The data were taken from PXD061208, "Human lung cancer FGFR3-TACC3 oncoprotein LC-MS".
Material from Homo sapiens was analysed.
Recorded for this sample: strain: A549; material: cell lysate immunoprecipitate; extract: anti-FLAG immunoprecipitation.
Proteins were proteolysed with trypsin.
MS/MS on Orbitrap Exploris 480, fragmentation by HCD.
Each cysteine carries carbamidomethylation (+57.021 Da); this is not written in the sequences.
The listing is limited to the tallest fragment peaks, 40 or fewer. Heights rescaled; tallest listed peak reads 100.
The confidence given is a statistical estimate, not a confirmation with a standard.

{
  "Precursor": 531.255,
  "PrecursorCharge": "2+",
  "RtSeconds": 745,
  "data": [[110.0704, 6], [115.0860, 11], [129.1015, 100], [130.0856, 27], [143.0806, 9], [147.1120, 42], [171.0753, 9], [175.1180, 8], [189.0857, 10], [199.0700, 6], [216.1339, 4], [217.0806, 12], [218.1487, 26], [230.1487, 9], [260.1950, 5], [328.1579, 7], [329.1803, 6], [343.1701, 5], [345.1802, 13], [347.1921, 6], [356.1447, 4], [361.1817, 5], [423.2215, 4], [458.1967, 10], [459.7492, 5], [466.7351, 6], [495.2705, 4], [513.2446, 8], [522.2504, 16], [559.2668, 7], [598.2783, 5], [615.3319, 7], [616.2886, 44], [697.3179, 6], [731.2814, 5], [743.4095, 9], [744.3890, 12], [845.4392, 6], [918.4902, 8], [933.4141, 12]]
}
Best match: KDEEDNLAK
Confidence: confident
Modifications: none
Elemental formula: C43H72N12O19
Explained intensity: 50%
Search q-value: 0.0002
Observed mass: 1060.495 Da
Stretches of unproven order: D2-E3, E4-N6
What each peak is:
- y1-H2O, 129.1015
- y1, 147.1120
- y1-NH3, 130.0856
- y2, 218.1487
- parent-H2O 2+, 522.2504
- y6 2+, 345.1802
- y8, 933.4141
- b6, 731.2814
- a2, 216.1339
- b3-NH3, 356.1447